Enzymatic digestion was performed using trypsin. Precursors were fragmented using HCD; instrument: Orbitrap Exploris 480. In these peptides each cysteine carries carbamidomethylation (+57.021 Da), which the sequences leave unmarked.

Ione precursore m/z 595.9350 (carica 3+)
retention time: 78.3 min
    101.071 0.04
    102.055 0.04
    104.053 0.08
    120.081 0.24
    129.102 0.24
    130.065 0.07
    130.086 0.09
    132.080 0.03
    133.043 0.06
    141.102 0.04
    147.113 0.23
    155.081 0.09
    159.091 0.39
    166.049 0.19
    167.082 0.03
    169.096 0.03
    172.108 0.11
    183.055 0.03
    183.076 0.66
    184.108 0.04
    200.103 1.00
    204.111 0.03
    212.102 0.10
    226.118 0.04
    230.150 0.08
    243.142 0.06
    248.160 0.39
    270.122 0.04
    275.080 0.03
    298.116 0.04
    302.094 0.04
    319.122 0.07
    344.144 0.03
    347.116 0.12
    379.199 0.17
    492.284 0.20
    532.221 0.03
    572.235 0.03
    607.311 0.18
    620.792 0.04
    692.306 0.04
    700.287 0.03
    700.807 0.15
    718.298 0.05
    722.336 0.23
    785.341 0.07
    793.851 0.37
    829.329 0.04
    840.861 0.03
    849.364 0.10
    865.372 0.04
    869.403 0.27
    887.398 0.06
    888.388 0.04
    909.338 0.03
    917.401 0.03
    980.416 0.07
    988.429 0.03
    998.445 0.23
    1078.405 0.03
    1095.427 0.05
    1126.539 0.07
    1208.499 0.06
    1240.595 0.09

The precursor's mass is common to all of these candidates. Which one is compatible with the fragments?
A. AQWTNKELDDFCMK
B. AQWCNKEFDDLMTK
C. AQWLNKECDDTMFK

Candidate B: AQWCNKEFDDLMTK.

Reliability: secure, 99%
Interpreted peaks:
| m/z | ion |
|---|---|
| 147.113 | y1 |
| 248.160 | y2 |
| 379.199 | y3 |
| 492.284 | y4 |
| 607.311 | y5 |
| 722.336 | y6 |
| 869.403 | y7 |
| 998.445 | y8 |
| 1126.539 | y9 |
| 1240.595 | y10 |
| 620.792 | y10++ |
| 700.807 | y11++ |
| 793.851 | y12++ |
| 200.103 | b2 |
| 917.401 | b7 |
| 129.102 | y1-H2O |
| 130.086 | y1-NH3 |
| 230.150 | y2-H2O |
| 785.341 | y12-NH3++ |
| 849.364 | y13-NH3++ |
| 183.076 | b2-NH3 |
| 172.108 | a2 |
| 243.142 | internal-NK |
| 275.080 | internal-CN |
| 319.122 | internal-WC-CO |
| 344.144 | internal-DDL |
| 347.116 | internal-WC |
| 101.071 | imm(Q) |
| 102.055 | imm(E) |
| 104.053 | imm(M) |
| 120.081 | imm(F) |
| 133.043 | imm(C(cam)) |
| 159.091 | imm(W) |